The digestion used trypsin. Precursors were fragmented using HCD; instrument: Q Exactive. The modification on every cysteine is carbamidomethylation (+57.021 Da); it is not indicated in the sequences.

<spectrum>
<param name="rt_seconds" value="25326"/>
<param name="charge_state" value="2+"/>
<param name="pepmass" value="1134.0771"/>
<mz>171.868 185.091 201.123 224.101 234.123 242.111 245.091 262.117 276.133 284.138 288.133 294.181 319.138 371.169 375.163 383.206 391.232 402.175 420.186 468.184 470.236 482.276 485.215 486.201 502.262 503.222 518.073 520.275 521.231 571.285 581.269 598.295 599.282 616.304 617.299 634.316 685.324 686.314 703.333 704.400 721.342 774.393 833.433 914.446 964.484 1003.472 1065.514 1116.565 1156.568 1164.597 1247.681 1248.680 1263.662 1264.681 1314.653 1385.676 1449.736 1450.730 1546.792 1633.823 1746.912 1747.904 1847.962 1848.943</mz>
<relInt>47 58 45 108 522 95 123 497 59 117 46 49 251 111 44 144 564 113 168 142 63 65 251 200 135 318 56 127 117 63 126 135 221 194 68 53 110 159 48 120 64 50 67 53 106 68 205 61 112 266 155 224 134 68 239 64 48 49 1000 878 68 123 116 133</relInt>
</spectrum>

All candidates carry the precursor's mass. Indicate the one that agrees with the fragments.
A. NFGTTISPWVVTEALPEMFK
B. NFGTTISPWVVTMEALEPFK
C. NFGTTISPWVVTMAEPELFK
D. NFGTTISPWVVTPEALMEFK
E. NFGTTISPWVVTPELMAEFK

B, namely NFGTTISPWVVTMEALEPFK.

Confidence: 0.99
Fragment matches:
185.091 → internal SP
201.123 → internal IS
234.123 → a2
245.091 → b2-NH3
262.117 → b2
284.138 → internal PW
294.181 → y2
319.138 → b3
371.169 → internal SPW
383.206 → internal PWV
391.232 → y3
402.175 → b4-H2O
420.186 → b4
470.236 → internal SPWV
482.276 → internal PWVV
502.262 → y4-H2O
503.222 → b5-H2O
520.275 → y4
521.231 → b5
616.304 → b6-H2O
617.299 → b6-NH3
634.316 → b6
703.333 → b7-H2O
704.400 → y6
721.342 → b7
833.433 → y7
964.484 → y8
1065.514 → y9
1164.597 → y10
1263.662 → y11
1449.736 → y12
1450.730 → y12 M+1
1546.792 → y13
1633.823 → y14
1746.912 → y15
1747.904 → y15 M+1
1847.962 → y16